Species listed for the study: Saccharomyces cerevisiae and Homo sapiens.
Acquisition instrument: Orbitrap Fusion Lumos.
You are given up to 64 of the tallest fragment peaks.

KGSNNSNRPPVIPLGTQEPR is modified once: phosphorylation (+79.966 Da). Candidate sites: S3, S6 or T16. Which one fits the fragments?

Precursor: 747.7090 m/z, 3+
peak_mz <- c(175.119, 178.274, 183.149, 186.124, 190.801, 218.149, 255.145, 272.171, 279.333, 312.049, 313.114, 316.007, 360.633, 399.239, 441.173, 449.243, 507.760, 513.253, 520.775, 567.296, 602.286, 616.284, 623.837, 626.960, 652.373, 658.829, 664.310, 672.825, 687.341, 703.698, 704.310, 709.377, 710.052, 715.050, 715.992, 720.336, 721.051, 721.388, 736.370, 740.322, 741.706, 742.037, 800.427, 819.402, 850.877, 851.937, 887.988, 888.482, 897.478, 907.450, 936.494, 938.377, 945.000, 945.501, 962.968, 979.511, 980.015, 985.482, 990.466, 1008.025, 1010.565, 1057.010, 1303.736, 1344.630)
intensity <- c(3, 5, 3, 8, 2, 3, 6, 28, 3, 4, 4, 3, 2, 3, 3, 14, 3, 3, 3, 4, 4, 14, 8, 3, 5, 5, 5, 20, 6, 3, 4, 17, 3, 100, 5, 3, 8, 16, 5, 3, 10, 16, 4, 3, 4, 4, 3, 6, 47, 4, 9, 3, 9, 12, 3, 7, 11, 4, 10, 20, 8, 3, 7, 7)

The evidence from y16++ at 887.988 and y17++ at 945.000 fits S3 and not S6. Evidence: b11++ at 616.284, b12++ at 672.825 and y8+ at 897.478. Fits S3. Does not fit T16. The modification resides on S3; written in full, KGS[Phospho]NNSNRPPVIPLGTQEPR.

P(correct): 0.98
Peak labels:
- y1+, 175.119
- b2+, 186.124
- b3-H3PO4+, 255.145
- y2+, 272.171
- y8++, 449.243
- b11-H3PO4++, 567.296
- b11++, 616.284
- b12-H3PO4++, 623.837
- y12++, 652.373
- b12-NH3++, 664.310
- b12++, 672.825
- y6+, 687.341
- p-H3PO4+++, 715.050
- p-H2O+++, 741.706
- p-NH3+++, 742.037
- y7+, 800.427
- y16++, 887.988
- y16++ M+1, 888.482
- y8+, 897.478
- b18-H3PO4++, 936.494
- b8+, 938.377
- y17++, 945.000
- y17++ M+1, 945.501
- y18-H3PO4++, 979.511
- y18-H3PO4++ M+1, 980.015
- b18++, 985.482
- y19-H3PO4++, 1008.025
- y9+, 1010.565
- y19++, 1057.010
- y12+, 1303.736
- b12+, 1344.630